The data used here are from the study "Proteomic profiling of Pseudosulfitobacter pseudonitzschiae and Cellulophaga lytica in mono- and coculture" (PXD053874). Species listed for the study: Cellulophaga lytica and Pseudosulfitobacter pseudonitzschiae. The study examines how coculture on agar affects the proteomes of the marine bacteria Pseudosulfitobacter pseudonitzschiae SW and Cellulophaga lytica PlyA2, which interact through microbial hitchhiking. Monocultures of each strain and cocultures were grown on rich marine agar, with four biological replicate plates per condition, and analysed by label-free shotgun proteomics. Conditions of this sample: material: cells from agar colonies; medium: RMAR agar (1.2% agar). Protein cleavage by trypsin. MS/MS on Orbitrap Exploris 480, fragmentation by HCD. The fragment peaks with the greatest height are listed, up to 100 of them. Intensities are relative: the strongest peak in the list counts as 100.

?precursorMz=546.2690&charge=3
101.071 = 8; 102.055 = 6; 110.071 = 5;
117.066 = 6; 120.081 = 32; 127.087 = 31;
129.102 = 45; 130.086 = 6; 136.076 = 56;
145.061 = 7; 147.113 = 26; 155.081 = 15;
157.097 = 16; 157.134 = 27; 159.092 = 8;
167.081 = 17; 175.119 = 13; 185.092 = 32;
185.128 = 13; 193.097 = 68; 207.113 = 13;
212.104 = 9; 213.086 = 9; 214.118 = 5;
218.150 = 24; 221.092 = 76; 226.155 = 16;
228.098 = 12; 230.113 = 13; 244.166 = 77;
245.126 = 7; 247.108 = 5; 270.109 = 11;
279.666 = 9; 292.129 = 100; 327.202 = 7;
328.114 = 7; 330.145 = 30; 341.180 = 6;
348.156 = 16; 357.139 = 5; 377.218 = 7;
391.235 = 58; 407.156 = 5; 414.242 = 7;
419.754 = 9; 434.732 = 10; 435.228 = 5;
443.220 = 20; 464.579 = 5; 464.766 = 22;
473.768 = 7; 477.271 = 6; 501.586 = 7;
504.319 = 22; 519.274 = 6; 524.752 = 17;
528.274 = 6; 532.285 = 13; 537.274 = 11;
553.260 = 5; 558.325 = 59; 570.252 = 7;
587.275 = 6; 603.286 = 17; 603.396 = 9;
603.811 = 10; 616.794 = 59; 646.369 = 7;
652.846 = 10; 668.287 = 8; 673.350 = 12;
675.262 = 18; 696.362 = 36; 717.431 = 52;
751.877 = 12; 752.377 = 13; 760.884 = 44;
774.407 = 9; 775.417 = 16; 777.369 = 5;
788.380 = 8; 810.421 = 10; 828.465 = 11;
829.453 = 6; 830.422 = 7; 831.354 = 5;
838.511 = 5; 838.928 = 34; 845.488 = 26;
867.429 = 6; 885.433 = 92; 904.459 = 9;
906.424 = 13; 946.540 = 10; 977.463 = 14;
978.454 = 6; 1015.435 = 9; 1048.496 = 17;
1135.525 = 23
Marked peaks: y1-H2O at 129.102, y1-NH3 at 130.086, imm Y at 136.076, y1 at 147.113, a2 at 193.097, y2 at 218.150, b2 at 221.092, y5++ at 279.666, b3 at 292.129, int. PDD at 328.114, int. PSY-H2O at 330.145, int. DPK at 341.180, int. PSY at 348.156, y8++ at 443.220, y9++ at 524.752, int. PDDPK at 553.260, y5 at 558.325, y11++ at 616.794, int. PDDPKD at 668.287, y6 at 673.350, int. PSYPDD at 675.262, y7 at 788.380, y8-H2O at 867.429, y8 at 885.433, y9 at 1048.496, y10 at 1135.525
Possible identities:
  GYAIPSYPDDPKDAK (99%)
Modified residues: none | Formula: C74H109N17O25 | Calculated monoisotopic mass: 1635.7781 Da | Matched intensity: 44% | Backbone bonds with an ion: 11 of 14 | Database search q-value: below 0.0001 | Source protein: Isocitrate dehydrogenase [NADP] (Celly_0015, F0RFA8) | Residues: 102-116
Another precursor seems to contribute: GSTQNVIFPK [z=2] - b2 at 145.061, y2 at 244.166, y3 at 391.235, y4 at 504.319, b6 at 587.275, y6 at 717.431, y7 at 845.488, y8 at 946.540